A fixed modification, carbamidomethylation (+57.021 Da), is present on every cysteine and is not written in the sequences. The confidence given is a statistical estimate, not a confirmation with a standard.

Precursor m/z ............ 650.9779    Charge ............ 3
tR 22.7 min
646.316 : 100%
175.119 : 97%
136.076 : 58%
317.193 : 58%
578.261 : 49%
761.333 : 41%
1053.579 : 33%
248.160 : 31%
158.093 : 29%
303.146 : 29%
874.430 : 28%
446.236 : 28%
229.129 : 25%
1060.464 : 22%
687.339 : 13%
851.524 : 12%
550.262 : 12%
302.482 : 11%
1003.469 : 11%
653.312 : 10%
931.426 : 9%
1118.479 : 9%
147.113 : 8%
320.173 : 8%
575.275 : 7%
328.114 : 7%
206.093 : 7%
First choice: YREEVRDELDAEEAAR
Confidence in the match: 99%
Calculated monoisotopic mass: 1949.9079 Da; Mass error: +2.0 ppm; Matched intensity: 85%; Cleavages seen: 11 of 15; Measured neutral mass: 1949.912 Da
Interpreted peaks: y1 at 175.119, y3 at 317.193, y4 at 446.236, y5 at 575.275, y6 at 646.316, y7 at 761.333, y8 at 874.430, y9 at 1003.469, y10 at 1118.479, y12^2 at 687.339, b2 at 320.173, b4 at 578.261, b10^2 at 653.312, y1-NH3 at 158.093, y2-NH3 at 229.129, b2-NH3 at 303.146, b7-NH3 at 931.426, b8-NH3 at 1060.464, a4 at 550.262, imm Y at 136.076

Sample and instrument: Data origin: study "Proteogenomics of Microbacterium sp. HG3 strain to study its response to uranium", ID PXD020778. Sampled organism(s): Microbacterium sp. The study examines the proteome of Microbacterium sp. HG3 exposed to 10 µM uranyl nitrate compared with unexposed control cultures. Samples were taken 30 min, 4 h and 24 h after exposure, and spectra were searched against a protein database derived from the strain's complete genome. Recorded for this sample: strain: HG3. Proteins were digested with trypsin. Analysis was carried out on Q Exactive HF.